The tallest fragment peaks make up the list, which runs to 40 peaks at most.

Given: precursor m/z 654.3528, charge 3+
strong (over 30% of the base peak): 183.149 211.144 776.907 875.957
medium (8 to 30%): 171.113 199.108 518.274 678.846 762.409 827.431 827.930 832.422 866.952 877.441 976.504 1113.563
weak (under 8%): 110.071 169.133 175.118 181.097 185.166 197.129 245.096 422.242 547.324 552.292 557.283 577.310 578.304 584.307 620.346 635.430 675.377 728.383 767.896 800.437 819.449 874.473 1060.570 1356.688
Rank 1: PIPTPVGSVHVDSGASAITR
Match confidence: near certain, 99%
Alternatives: none
Formula: C85H141N25O28 | Precursor mass error: -0.6 ppm | Cleavages seen: 12 of 19 | From protein: Casein kinase I isoform gamma-1 (CSNK1G1, Q9HCP0) | Protein positions: 332-351 | Protein's organism: Homo sapiens | Residues whose order the peaks leave open: P1-I2, G7-V9, G14-A15, S16-T19
Fragment matches: 110.071 [immonium H], 169.133 [internal-PV-CO], 171.113 [internal-PT-CO], 175.118 [y1], 181.097 [internal-PT-H2O], 183.149 [a2], 197.129 [internal-PV], 199.108 [internal-PT], 211.144 [b2], 547.324 [y5], 557.283 [y11^2+], 577.310 [internal-PVGSVH], 584.307 [y18^3+], 675.377 [y7], 678.846 [y14^2+], 728.383 [y15^2+], 762.409 [y8], 767.896 [y16-H2O^2+], 776.907 [y16^2+], 827.431 [y17^2+], 827.930 [y17^2+ M+1], 866.952 [y18-H2O^2+], 875.957 [y18^2+], 877.441 [y9], 976.504 [y10], 1113.563 [y11], 1356.688 [y14]

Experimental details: This sample is of Homo sapiens origin. Sample details: extract: multidrug inhibitor bead kinase enrichment; method: 2 m monolithic silica-C18 column, Q Exactive. The sample was digested using trypsin. Peptides were fragmented with HCD.